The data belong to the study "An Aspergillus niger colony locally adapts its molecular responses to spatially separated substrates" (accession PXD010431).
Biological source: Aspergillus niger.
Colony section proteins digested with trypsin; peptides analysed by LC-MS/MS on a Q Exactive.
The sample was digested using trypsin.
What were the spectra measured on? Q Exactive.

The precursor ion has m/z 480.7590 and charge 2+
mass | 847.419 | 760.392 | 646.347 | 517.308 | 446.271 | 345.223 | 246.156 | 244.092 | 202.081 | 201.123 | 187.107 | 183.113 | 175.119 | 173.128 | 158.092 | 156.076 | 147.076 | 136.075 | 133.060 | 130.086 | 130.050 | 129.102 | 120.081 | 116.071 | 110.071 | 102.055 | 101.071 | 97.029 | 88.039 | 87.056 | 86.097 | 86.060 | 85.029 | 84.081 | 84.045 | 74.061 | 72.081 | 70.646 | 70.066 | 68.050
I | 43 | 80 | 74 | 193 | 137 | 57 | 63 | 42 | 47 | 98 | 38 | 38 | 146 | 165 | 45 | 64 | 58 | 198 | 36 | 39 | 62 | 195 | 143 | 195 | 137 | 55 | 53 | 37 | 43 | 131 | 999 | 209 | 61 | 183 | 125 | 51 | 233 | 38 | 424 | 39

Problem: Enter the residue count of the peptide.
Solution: It has 9 residues.

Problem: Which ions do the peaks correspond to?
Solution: immonium V at 72.081, immonium T at 74.061, immonium E-H2O at 84.045, immonium L/I at 86.097, immonium N at 87.056, immonium E at 102.055, y1-NH3 at 158.092, a2 at 173.128, y1 at 175.119, b2-H2O at 183.113, b2 at 201.123, SN internal at 202.081, NE internal at 244.092, y2 at 246.156, y3 at 345.223, y4 at 446.271, y5 at 517.308, y6 at 646.347, y7 at 760.392, y8 at 847.419

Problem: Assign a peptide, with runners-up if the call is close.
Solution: LSNEATVAR, 99%

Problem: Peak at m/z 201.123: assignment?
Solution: m/z 201.123 is labelled b2, which refers to the first 2 residues (LS), charge 1+.

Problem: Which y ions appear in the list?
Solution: y1, y2, y3, y4, y5, y6, y7 and y8.

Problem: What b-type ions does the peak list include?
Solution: b2.